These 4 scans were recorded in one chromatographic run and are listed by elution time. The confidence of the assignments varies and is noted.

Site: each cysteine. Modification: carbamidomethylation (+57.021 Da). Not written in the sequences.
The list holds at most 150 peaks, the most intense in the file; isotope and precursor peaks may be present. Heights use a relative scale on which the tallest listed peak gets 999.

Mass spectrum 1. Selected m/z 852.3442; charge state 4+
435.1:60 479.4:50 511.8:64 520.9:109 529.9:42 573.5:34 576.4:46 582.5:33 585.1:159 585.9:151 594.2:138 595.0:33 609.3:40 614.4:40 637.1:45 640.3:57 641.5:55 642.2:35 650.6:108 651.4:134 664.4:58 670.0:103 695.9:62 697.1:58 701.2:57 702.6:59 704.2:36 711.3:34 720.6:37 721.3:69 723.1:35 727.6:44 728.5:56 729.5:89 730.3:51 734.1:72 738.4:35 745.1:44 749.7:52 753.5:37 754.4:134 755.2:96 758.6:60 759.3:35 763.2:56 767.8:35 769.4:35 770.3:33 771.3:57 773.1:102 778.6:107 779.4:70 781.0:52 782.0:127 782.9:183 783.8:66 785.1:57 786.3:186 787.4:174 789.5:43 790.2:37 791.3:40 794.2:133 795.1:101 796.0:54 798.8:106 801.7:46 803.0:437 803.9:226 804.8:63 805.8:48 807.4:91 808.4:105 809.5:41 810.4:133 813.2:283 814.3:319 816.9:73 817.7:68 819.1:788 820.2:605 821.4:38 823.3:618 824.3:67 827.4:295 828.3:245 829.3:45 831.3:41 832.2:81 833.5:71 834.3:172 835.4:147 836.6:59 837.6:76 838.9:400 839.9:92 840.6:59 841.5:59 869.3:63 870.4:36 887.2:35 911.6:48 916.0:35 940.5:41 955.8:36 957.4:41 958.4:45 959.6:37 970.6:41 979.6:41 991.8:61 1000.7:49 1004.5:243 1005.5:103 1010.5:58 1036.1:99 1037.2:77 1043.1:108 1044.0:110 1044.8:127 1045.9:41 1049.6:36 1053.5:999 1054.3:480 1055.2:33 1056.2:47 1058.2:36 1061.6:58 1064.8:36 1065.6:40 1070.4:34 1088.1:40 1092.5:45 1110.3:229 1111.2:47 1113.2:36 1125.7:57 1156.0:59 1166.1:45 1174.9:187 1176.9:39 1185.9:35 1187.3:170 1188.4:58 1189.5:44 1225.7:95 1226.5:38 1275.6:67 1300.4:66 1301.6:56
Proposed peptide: QADVADQQTTELPAENGETENQS[+79.9663]PAS[+79.9663]EEEK with an M+1 precursor
Probability: 0.50
Lower-ranked matches: QADVADQQTTELPAENGET[+79.9663]ENQSPAS[+79.9663]EEEK with an M+1 precursor (0.10); none of these (0.40)
These differ only in where the modification sits.
Identified fragments (best match): y18^2 = 1053.5 | y13^2 = 819.1 | y19^2 = 1110.3 | y20^2 = 1174.9 | b11 = 1187.3 | y7 = 869.3 | b11 iso1 = 1188.4 | y5 = 701.2 | b9 = 957.4 | y7 iso1 = 870.4

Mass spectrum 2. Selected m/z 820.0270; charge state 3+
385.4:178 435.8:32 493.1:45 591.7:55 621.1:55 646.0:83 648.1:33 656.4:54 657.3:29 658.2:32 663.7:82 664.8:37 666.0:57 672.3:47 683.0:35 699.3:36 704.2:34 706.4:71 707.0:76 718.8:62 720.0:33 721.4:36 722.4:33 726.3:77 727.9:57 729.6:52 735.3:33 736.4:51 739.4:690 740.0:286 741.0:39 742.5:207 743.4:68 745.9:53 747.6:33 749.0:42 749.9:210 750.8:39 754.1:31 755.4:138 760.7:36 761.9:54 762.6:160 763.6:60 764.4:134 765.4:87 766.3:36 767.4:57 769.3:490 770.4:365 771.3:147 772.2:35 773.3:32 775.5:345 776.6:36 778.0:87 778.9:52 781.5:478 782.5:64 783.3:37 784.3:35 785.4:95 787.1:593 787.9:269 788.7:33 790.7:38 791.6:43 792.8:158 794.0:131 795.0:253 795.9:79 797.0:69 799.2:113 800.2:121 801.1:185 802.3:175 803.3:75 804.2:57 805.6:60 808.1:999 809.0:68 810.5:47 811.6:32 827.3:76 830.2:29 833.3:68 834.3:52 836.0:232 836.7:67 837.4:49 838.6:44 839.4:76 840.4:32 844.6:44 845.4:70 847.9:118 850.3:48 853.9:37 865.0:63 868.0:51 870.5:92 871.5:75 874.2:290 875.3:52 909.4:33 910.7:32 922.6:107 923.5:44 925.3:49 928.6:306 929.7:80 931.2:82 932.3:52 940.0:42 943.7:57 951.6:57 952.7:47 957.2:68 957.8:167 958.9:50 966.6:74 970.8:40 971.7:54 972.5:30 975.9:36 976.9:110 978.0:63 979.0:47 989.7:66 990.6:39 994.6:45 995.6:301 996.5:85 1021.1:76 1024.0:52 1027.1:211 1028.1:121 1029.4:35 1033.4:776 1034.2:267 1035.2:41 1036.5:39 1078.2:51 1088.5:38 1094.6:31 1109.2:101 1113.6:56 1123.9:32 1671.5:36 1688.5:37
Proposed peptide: DVATS[+79.9663]PIS[+79.9663]PTENNTTPPDALTR with an M+1 precursor
Probability: 0.20
Lower-ranked matches: DVATS[+79.9663]PISPTENNTT[+79.9663]PPDALTR with an M+1 precursor (0.10); DVATS[+79.9663]PISPTENNT[+79.9663]TPPDALTR with an M+1 precursor (0.10); DVATS[+79.9663]PISPT[+79.9663]ENNTTPPDALTR with an M+1 precursor (0.05); none of these (0.55)
These differ only in where the modification sits.
Identified fragments (best match): precursor-98^3 = 787.1 | y7 = 769.3 | b15-18^2 = 836.0 | y18-18^2 = 1027.1 | y7^2 = 385.4 | b7 = 764.4 | y15^2 = 847.9 | b14-18^2 = 785.4 | y8 = 870.5 | b8 = 931.2 | b8-98 = 833.3 | y9 = 971.7 | b8 iso1 = 932.3 | y6 = 672.3 | y9 iso1 = 972.5

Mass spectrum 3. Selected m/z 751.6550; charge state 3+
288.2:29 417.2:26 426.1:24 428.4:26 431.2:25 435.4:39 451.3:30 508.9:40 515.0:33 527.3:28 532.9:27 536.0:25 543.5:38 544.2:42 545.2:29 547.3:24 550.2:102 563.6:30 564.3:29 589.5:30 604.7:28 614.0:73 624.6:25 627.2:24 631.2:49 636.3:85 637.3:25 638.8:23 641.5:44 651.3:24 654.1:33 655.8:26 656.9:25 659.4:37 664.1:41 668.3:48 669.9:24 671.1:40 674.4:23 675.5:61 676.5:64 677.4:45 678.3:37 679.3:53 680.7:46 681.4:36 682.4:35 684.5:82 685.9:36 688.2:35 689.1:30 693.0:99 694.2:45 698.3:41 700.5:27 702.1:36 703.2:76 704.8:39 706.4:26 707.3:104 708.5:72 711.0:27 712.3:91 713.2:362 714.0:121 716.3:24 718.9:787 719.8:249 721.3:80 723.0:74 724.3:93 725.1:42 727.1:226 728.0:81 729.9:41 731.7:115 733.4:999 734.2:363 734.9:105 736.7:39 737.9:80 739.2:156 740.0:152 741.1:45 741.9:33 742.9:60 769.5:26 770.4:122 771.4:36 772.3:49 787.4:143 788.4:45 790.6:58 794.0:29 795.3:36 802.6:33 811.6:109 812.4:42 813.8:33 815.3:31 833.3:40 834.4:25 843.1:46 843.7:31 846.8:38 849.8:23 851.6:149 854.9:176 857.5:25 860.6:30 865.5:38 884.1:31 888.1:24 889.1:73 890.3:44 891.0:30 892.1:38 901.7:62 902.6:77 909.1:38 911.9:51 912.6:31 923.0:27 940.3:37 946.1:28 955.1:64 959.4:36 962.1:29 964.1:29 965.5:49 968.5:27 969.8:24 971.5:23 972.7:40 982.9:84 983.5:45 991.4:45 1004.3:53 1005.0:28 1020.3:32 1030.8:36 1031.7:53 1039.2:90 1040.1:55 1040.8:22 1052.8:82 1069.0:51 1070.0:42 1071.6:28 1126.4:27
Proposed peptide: NMANLSGVN[+0.9840]GS[+79.9663]PQS[+79.9663]ALDFIR with an M+1 precursor
Probability: 0.90
Protein's organism: Mus musculus
Identified fragments: y12^2 = 733.4 | precursor-98^3 = 718.9 | y15^2 = 854.9 | b16^2 = 851.6 | b8 = 787.4 | b8-17 = 770.4 | y14^2 = 811.6 | y4 = 550.2 | y12-18^2 = 724.3 | b19^2 = 1039.2 | b18^2 = 982.9 | y12-98^2 = 684.5 | b6 = 631.2 | b8 iso1 = 788.4 | b5 = 544.2 | b8-17 iso1 = 771.4 | b7 = 688.2 | y2 = 288.2 | b4 = 431.2

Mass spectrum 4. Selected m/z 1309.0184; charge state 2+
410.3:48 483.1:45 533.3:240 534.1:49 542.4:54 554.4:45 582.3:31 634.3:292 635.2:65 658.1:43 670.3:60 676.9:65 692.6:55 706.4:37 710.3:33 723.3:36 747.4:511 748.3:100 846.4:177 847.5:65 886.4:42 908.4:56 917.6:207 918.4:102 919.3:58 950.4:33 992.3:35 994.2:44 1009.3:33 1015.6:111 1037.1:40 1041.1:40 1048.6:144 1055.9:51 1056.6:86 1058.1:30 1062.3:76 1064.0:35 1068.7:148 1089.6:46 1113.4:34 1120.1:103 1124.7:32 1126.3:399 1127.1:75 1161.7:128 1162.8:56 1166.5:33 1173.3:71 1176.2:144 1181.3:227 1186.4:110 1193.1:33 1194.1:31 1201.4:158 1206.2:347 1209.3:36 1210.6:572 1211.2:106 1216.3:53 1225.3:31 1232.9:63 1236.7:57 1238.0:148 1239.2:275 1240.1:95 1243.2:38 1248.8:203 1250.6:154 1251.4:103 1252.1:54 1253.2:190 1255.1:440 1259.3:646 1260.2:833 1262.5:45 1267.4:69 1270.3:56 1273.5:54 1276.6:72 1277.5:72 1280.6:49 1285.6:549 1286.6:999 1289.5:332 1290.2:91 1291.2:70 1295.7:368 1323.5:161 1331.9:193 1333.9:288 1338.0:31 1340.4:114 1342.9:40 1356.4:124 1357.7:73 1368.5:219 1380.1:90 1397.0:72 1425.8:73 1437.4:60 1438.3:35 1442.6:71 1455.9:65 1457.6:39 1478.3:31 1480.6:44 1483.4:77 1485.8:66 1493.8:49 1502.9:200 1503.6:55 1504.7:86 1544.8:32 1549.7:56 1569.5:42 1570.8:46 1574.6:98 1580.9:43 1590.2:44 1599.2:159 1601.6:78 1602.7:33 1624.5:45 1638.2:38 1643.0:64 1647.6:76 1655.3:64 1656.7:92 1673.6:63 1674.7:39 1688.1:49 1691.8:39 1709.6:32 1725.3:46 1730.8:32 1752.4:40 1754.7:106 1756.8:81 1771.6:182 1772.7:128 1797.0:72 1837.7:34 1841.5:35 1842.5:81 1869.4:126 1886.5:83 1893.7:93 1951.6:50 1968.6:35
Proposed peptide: YVEDTDGS[+79.9663]S[+79.9663]PEDLMAVLTGAEEK with an M+1 precursor
Probability: 0.65
Lower-ranked matches: YVEDT[+79.9663]DGSS[+79.9663]PEDLMAVLTGAEEK with an M+1 precursor (0.25); YVEDT[+79.9663]DGS[+79.9663]SPEDLMAVLTGAEEK with an M+1 precursor (0.05)
These differ only in where the modification sits.
Protein's organism: Mus musculus
Identified fragments (best match): precursor-98^2 = 1259.3 | y7 = 747.4 | y6 = 634.3 | y5 = 533.3 | y9 = 917.6 | y14 = 1502.9 | b16-98 = 1771.6 | y8 = 846.4 | y10 = 1048.6 | y11 = 1161.7 | b16-98 iso1 = 1772.7 | b11 = 1340.4 | b10 = 1211.2 | y9 iso1 = 918.4 | y7 iso1 = 748.3 | y17 = 1893.7 | b14-98 = 1601.6 | y12 = 1276.6 | y12 iso1 = 1277.5 | y14-17 = 1485.8 | y6 iso1 = 635.2 | y8 iso1 = 847.5 | b12-18 = 1437.4 | y11 iso1 = 1162.8 | b6 = 723.3 | b12-18 iso1 = 1438.3 | b10-98 = 1113.4 | b14-98 iso1 = 1602.7

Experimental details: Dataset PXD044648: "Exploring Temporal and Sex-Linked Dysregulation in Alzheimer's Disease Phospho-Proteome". Sample: Mus musculus. The sample: material: hippocampus; time: 9 months of age; extract: TiO2-enriched phosphopeptides. Digestion was done with trypsin. Instrument used: LTQ Orbitrap Elite. Fragmentation used: CID. Fragments were measured at unit resolution, so match them within 0.5 m/z.